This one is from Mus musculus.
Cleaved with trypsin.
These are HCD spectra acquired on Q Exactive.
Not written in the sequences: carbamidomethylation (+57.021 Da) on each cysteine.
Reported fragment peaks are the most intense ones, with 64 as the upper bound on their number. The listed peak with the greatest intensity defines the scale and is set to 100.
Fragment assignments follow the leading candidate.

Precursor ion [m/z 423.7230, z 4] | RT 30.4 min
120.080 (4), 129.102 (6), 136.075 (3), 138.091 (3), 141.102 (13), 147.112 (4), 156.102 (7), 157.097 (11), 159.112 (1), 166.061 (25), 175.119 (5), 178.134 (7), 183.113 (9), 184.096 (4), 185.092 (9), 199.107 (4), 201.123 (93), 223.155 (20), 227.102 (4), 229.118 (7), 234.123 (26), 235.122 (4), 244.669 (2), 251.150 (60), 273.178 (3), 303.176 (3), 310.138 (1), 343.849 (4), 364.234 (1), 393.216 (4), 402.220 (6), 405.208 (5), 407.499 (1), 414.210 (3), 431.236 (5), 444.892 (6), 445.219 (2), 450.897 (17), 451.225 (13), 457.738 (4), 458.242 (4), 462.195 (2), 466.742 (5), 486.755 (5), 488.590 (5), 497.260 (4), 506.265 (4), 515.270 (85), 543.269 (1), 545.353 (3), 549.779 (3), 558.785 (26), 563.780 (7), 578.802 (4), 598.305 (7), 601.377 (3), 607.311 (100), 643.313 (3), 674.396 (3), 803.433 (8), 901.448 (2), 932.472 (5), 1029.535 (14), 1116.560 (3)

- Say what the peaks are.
  147.112  y1+ +K
545.353  y3+ +K[+114.0429]R
273.178  y3++
674.396  y4+ +E
803.433  y5+ +E
402.220  y5++
932.472  y6+ +E
466.742  y6++
1029.535  y7+ +P
515.270  y7++
343.849  y7+++
1116.560  y8+ +S
558.785  y8++
607.311  y9++ +P
405.208  y9+++
450.897  y10+++ +H
488.590  y11+++ +L
229.118  b2+ +DL
445.219  b8++
129.102  y1-H2O+
393.216  y5-H2O++
457.738  y6-H2O++
506.265  y7-H2O++
549.779  y8-H2O++
598.305  y9-H2O++
201.123  a2+
157.097  internal PS-CO
185.092  internal PS
199.107  internal PE-CO
223.155  internal LH-CO
227.102  internal PE
251.150  internal LH
364.234  internal LLH
458.242  y6-H2O++ isotope

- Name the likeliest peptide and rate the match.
  DLLHPSPEEEK[+114.0429]RK [secure]

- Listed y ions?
  y1, y3, y4, y5, y6, y7, y8, y9, y10 and y11.

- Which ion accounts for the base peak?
  m/z 607.311 is due to y9++, that is, the last 9 residues (PSPEEEKRK), charge 2+.